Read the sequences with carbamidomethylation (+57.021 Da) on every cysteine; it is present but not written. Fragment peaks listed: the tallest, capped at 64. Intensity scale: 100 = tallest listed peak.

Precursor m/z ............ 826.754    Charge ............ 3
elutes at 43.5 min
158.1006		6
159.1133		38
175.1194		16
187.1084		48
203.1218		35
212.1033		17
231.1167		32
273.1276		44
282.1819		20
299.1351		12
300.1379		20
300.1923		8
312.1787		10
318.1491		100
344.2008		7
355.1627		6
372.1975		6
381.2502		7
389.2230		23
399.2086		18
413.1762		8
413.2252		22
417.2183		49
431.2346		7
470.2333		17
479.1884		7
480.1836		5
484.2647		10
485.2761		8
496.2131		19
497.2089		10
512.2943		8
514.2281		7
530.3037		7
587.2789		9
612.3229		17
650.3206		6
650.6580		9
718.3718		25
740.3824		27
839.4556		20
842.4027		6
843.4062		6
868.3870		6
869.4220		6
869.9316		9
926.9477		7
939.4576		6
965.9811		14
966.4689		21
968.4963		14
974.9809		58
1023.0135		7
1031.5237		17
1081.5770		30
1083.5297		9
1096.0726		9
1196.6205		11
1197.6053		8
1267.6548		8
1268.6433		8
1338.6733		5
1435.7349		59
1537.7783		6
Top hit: SVMVLPNSNTPAADLEVQQATHR (99%)
Cleavages seen: 16 of 22 | Protein's organism: Homo sapiens | Observed mass: 2477.240 Da
Explained peaks:
a2 159.1133
y1 175.1194
b2 187.1084
int. VM-CO 203.1218
int. PN 212.1033
int. VM 231.1167
int. PNS 299.1351
b3-H2O 300.1379
y2 312.1787
b3 318.1491
int. MVL 344.2008
int. PAAD 355.1627
a4 389.2230
b4-H2O 399.2086
int. PNSN 413.1762
y3 413.2252
b4 417.2183
y4 484.2647
b5-H2O 512.2943
int. PNSNT 514.2281
b5 530.3037
y5 612.3229
y13++ 718.3718
y6 740.3824
y7 839.4556
y18-H2O++ 965.9811
y18-NH3++ 966.4689
y8 968.4963
y18++ 974.9809
y19-NH3++ 1023.0135
y19++ 1031.5237
y9 1081.5770
y11 1267.6548
y12 1338.6733
y13 1435.7349

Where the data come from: The sample derives from Homo sapiens. Fragmentation was carried out by HCD.